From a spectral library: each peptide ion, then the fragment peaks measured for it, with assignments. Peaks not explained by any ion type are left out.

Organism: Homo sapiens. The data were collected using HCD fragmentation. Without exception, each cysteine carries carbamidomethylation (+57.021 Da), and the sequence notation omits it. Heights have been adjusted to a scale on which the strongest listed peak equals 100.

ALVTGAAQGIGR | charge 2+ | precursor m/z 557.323
101.0709 (3) "Imm-Q"
157.1333 (71) "a2"
158.0927 (2) "y1-NH3"
159.0763 (8) "TG internal"
173.1290 (11) "VT-CO internal"
175.1188 (14) "y1"
183.1131 (2) "VT-H2O internal"
185.1281 (92) "b2"
185.1639 (8) "LV-CO internal"
201.1234 (21) "VT internal"
212.1032 (2) "TGA-H2O internal"
213.1599 (2) "LV internal"
215.1122 (2) "y2-NH3"
230.1133 (9) "TGA internal"
232.1399 (11) "y2"
240.1338 (3) "VTG-H2O internal"
258.1437 (2) "VTG internal"
284.1965 (12) "b3"
301.1494 (8) "TGAA internal"
314.2056 (1) "LVT internal"
345.2251 (2) "y3"
385.2452 (2) "b4"
402.2455 (17) "y4"
415.7265 (5) "y9++"
456.2525 (5) "y10-H2O++"
513.2818 (3) "y5-NH3"
530.3020 (14) "y5"
601.3405 (28) "y6"
672.3782 (18) "y7"
712.3699 (2) "y8-NH3"
729.3978 (82) "y8"
813.4203 (6) "y9-NH3"
830.4459 (100) "y9"
929.5170 (35) "y10"
ID confidence: 99%